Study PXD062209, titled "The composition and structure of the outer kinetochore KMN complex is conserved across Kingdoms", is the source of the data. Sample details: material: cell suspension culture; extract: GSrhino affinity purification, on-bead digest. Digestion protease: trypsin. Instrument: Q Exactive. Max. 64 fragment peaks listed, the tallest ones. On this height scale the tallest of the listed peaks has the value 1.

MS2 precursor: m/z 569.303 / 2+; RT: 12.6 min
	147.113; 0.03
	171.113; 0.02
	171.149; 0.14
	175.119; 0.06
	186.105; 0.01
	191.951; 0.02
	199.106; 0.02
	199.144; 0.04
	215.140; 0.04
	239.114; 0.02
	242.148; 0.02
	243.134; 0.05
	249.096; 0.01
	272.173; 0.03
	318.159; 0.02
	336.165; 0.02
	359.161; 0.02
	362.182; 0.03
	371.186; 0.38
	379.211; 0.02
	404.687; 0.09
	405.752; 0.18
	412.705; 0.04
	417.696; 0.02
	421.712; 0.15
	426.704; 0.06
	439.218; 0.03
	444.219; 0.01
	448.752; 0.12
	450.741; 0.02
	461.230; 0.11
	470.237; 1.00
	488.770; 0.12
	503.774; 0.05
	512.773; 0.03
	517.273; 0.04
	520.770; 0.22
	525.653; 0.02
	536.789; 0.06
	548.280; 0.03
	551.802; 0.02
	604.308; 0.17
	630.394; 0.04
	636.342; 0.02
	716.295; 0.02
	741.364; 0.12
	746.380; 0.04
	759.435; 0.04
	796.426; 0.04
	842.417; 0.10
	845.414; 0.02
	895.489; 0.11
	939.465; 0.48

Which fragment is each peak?
internal PT-CO	171.113
a2	171.149
y1	175.119
internal PT	199.106
b2	199.144
internal TH	239.114
internal PTH-H2O	318.159
internal PTH	336.165
y6-H2O++	362.182
y6++	371.186
y7-H2O++	412.705
y7++	421.712
y8-H2O++	461.230
y8++	470.237
y4	517.273
y5	604.308
y6	741.364
y7	842.417
y8	939.465

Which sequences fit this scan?
1. VVPTHSENVR, confident

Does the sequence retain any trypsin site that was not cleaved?
None were missed.

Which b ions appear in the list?
b2.

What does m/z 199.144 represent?
The m/z 199.144 peak is b2, meaning the first 2 residues (VV), charge 1+.

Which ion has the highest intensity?
Peak at m/z 470.237, assigned y8++: the last 8 residues (PTHSENVR), charge 2+.